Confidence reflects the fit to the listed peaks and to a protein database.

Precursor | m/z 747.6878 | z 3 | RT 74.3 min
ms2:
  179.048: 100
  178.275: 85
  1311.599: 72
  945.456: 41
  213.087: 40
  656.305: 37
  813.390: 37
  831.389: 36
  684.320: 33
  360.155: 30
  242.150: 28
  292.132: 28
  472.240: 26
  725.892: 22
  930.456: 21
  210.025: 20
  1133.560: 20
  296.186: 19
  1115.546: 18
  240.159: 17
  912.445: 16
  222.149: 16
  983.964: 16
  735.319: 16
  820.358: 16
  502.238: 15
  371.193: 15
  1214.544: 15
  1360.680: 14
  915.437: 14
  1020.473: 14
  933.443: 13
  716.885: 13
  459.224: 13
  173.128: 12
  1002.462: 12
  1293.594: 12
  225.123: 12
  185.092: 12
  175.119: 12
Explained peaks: 179.048 is y1 +C(+57.02) | 292.132 is y2 +L | 813.390 is y7 | 1214.544 is y11 | 1311.599 is y12 +P | 656.305 is y12²⁺ | 242.150 is b2 +LQ | 371.193 is b3 +E | 472.240 is b4 +T | 684.320 is b6 +PD | 831.389 is b7 +F | 930.456 is b8 +V | 1293.594 is y12-H2O | 225.123 is b2-NH3 | 912.445 is b8-H2O | 185.092 is internal PD-CO | 213.087 is internal PD | 360.155 is internal PDF | 459.224 is internal PDFV
Best candidate: LQETPDFVPDGQTPHSISLC(+57.02), 99%
Chemical formula: C97H149N25O34S | Calculated mass: 2240.0419 Da | Intensity explained: 58% | Peptide ends: one end was not made by the enzyme | Order taken from the database: L1-Q2, P5-D6, D10-T13, P14-S18

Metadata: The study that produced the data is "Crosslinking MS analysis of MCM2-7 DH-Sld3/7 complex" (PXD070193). Sample: Saccharomyces cerevisiae. The protein sample was treated with trypsin for digestion. The mass spectrometer was Orbitrap Fusion Lumos.